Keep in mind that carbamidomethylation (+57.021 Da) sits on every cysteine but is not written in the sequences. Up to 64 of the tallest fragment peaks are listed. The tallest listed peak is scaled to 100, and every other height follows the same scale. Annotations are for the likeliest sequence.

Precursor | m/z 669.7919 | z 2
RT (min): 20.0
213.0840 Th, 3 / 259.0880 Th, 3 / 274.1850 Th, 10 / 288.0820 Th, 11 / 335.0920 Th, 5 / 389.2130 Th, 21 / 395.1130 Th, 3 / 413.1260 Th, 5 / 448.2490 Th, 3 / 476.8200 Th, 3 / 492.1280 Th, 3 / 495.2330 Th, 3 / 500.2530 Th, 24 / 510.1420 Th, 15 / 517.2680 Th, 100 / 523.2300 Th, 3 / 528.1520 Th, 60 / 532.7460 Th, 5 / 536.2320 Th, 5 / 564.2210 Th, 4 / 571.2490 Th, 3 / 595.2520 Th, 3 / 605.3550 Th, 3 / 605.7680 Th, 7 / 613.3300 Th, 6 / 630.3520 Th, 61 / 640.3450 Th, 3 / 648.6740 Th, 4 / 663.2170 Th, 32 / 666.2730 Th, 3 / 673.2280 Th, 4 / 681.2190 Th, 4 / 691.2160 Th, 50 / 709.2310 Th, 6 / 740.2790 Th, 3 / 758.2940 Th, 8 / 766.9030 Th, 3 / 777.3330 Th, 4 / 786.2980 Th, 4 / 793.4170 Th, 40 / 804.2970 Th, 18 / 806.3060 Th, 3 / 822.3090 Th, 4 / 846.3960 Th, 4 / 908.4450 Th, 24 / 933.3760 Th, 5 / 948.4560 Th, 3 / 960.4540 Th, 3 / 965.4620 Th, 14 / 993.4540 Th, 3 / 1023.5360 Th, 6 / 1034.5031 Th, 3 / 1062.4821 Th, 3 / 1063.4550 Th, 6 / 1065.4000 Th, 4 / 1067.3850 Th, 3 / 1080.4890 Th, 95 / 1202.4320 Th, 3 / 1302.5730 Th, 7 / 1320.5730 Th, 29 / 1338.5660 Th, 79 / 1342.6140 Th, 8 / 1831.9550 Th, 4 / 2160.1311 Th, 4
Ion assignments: y2 (274.1850), y3 (389.2130), y4 (517.2680), y5 (630.3520), y6 (793.4170), y7 (908.4450), y8 (965.4620), y9 (1080.4890), b2 (259.0880), b6 (709.2310), b7 (822.3090), b9 (1065.4000), y5-NH3 (613.3300), y9-H2O (1062.4821), y9-NH3 (1063.4550), b4-H2O (413.1260), b5-H2O (528.1520), b6-H2O (691.2160), b7-H2O (804.2970), precursor (1338.5660), internal-N[Deamidated]GD (288.0820)
Assignment: EEN[Deamidated]GDYIQDVR
Certainty: confident, 99%
PTMs: deamidation on N3
Calculated monoisotopic mass: 1337.5735 Da
Precursor error: -3.2 ppm
Intensity explained: 71%
Bonds covered: 8 of 10
Source protein: RNB domain-containing protein (PDIGIT_LOCUS819, A0A9W4U3Q2)
Location: 1336-1346
Observed mass: 1337.569 Da

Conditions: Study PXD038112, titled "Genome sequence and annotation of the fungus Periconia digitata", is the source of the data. Taxon: Periconia digitata. Sample details: strain: Y3 (CNCM I-4278); material: mycelium. Proteins were digested with trypsin. What were the spectra measured on? timsTOF Pro.